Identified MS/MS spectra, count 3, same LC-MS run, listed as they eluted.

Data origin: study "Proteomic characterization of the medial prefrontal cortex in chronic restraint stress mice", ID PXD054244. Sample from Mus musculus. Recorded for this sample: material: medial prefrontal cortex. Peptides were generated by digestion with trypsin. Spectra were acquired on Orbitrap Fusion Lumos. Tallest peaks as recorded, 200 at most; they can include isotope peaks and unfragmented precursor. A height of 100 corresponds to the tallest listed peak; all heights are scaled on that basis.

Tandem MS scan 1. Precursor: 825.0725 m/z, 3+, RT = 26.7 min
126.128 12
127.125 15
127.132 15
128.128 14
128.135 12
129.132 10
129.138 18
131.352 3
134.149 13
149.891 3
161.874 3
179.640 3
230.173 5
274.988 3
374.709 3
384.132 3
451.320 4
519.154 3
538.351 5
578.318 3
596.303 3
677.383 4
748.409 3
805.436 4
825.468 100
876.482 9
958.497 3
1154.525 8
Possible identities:
1. [TMTpro]-ADSVAGAIQSDPAEGSQESHGR, probability 90%
Error: +6.3 ppm
From protein: Receptor-type tyrosine-protein phosphatase N2 (Ptprn2, P80560)
Stretches of unproven order: A1-S3, I8-D11, P12-R22
Interpreted peaks: tag reporter = 126.128, tag reporter = 127.125, tag reporter = 127.132, tag reporter = 128.128, tag reporter = 128.135, tag reporter = 129.132, tag reporter = 129.138, tag reporter = 134.149, b3+ = 578.318, b4+ = 677.383, b5+ = 748.409, b6+ = 805.436, b7+ = 876.482, y11+ = 1154.525

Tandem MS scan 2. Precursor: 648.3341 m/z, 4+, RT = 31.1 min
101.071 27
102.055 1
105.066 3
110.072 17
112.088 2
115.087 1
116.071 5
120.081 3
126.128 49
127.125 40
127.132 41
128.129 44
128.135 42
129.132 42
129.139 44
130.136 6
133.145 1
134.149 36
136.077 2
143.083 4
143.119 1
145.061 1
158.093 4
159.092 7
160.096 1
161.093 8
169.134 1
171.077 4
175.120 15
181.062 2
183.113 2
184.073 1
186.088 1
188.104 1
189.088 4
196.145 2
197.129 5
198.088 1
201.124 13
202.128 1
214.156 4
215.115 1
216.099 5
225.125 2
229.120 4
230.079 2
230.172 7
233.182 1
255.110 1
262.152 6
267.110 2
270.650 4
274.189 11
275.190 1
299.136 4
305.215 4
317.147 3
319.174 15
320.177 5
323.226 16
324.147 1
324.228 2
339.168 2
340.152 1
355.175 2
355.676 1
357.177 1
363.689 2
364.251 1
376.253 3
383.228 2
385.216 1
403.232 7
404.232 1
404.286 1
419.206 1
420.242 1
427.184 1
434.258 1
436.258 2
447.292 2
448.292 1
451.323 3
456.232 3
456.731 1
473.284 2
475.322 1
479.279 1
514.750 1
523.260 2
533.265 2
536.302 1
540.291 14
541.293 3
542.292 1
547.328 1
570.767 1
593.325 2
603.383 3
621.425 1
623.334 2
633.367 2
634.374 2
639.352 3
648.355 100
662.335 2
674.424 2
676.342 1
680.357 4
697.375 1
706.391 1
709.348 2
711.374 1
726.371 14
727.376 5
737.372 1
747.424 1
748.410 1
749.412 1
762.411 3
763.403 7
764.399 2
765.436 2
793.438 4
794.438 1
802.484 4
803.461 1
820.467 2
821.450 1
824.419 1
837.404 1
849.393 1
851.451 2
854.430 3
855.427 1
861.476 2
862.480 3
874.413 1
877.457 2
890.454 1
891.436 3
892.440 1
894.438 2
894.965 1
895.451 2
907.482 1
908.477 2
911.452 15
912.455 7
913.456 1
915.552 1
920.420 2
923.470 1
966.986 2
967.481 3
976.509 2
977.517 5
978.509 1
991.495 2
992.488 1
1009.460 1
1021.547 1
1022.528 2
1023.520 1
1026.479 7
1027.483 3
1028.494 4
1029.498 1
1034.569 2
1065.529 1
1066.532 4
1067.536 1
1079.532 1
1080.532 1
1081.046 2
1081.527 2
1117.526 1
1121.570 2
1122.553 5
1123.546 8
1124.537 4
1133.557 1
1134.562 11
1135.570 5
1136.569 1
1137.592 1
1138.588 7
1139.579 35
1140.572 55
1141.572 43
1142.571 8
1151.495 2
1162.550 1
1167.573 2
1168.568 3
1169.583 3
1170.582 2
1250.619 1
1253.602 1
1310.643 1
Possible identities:
1. [TMTpro]-TSQIDISSGSGLNDGQWHEVR, probability 90%
Error: +12.7 ppm
From protein: Contactin-associated protein-like 2 (Cntnap2, Q9CPW0)
Stretches of unproven order: T1-G11
Interpreted peaks: Imm-Q = 101.071, Imm-E = 102.055, Imm-H = 110.072, Imm-R-NH3 = 112.088, tag reporter = 126.128, tag reporter = 127.125, tag reporter = 127.132, tag reporter = 128.129, tag reporter = 128.135, tag reporter = 129.132, tag reporter = 129.139, tag reporter = 130.136, tag reporter = 133.145, tag reporter = 134.149, y1-NH3+ = 158.093, Imm-W = 159.092, Imm-W isotope = 160.096, y1+ = 175.120, y4++ = 270.650, y2+ = 274.189, y2+ isotope = 275.190, intact tag = 305.215, y5-NH3++ = 355.175, y5-NH3++ isotope = 355.676, internal-QID = 357.177, y5++ = 363.689, y3+ = 403.232, y3+ isotope = 404.232, y6-NH3++ = 419.206, y7++ = 456.232, y7++ isotope = 456.731, y4-NH3+ = 523.260, y4+ = 540.291, y4+ isotope = 541.293, y4+ 2nd isotope = 542.292, y9++ = 570.767, y5-NH3+ = 709.348, y5+ = 726.371, y5+ isotope = 727.376, y6-NH3+ = 837.404, y6+ = 854.430, y6+ isotope = 855.427, y7+ = 911.452, y7+ isotope = 912.455, y7+ 2nd isotope = 913.456, y17-NH3++ = 920.420, y8-NH3+ = 1009.460, y8+ = 1026.479, y8+ isotope = 1027.483, y8+ 2nd isotope = 1028.494, y8+ 3rd isotope = 1029.498, y10+ = 1253.602
Apparently also in the isolation window: [TMTpro]-AAWEVDSGR, charge 2, m/z 647.84; its peaks: y3+ = 319.174, b2+ = 447.292, b3+ = 633.367, b4+ = 762.411, b6+ = 976.509

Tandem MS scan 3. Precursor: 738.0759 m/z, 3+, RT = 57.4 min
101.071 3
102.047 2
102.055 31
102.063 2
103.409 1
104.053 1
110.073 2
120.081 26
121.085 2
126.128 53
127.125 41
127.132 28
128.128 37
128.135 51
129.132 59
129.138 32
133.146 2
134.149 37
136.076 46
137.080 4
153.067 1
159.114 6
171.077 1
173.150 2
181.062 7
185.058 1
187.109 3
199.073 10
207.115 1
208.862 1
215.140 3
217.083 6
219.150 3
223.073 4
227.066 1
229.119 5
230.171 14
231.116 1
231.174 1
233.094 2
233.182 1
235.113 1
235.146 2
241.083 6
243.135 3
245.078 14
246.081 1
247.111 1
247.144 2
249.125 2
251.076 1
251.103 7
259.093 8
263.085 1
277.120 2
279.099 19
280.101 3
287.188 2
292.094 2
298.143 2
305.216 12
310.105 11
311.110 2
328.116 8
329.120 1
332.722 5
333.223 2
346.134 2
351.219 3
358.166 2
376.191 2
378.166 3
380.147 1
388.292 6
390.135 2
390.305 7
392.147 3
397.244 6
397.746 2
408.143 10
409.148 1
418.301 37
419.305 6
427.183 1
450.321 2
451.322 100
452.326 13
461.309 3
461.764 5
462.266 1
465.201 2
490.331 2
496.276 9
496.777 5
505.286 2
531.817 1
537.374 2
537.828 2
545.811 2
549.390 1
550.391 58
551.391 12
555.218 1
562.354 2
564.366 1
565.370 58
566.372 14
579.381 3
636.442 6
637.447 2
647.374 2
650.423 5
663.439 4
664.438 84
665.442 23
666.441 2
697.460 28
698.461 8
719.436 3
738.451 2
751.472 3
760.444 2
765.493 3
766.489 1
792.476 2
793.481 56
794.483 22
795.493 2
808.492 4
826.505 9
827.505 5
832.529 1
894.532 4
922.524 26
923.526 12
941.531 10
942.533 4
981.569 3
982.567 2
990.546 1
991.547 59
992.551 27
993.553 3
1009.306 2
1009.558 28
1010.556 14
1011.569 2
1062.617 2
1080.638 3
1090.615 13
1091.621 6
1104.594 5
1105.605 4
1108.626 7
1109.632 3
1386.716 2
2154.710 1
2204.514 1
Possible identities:
1. [TMTpro]-IFVEESVYDEFVK[TMTpro], probability 99%
Error: +4.4 ppm
From protein: Aldehyde dehydrogenase 1A1 (Aldh1a1, P24549)
Stretches of unproven order: none
Interpreted peaks: Imm-E = 102.055, Imm-F = 120.081, Imm-F isotope = 121.085, tag reporter = 126.128, tag reporter = 127.125, tag reporter = 127.132, tag reporter = 128.128, tag reporter = 128.135, tag reporter = 129.132, tag reporter = 129.138, tag reporter = 133.146, tag reporter = 134.149, Imm-Y = 136.076, Imm-Y isotope = 137.080, internal-SV-CO = 159.114, internal-SV = 187.109, internal-ES-H2O = 199.073, internal-ES = 217.083, internal-FV-CO = 219.150, internal-DE-H2O = 227.066, internal-VE = 229.119, internal-EE-H2O = 241.083, internal-DE = 245.078, internal-DE isotope = 246.081, internal-FV = 247.144, internal-EF-CO = 249.125, internal-YD-CO = 251.103, internal-EE = 259.093, internal-EF = 277.120, internal-YD = 279.099, internal-YD isotope = 280.101, intact tag = 305.216, internal-FVE = 376.191, internal-VYD = 378.166, a1+ = 390.305, internal-DEF = 392.147, internal-YDE = 408.143, internal-YDE isotope = 409.148, b1+ = 418.301, b1+ isotope = 419.305, y1+ = 451.322, y1+ isotope = 452.326, internal-SVYD = 465.201, a2+ = 537.374, y2+ = 550.391, y2+ isotope = 551.391, b2+ = 565.370, b2+ isotope = 566.372, a3+ = 636.442, a3+ isotope = 637.447, b3+ = 664.438, b3+ isotope = 665.442, b3+ 2nd isotope = 666.441, y3+ = 697.460, y3+ isotope = 698.461, b4+ = 793.481, b4+ isotope = 794.483, b4+ 2nd isotope = 795.493, y4-H2O+ = 808.492, y4+ = 826.505, y4+ isotope = 827.505, a5+ = 894.532, b5+ = 922.524, b5+ isotope = 923.526, y5+ = 941.531, y5+ isotope = 942.533, a6+ = 981.569, a6+ isotope = 982.567, b6-H2O+ = 991.547, b6-H2O+ isotope = 992.551, b6-H2O+ 2nd isotope = 993.553, b6+ = 1009.558, b6+ isotope = 1010.556, b6+ 2nd isotope = 1011.569, a7+ = 1080.638, b7-H2O+ = 1090.615, b7-H2O+ isotope = 1091.621, y6+ = 1104.594, y6+ isotope = 1105.605, b7+ = 1108.626, b7+ isotope = 1109.632, b9+ = 1386.716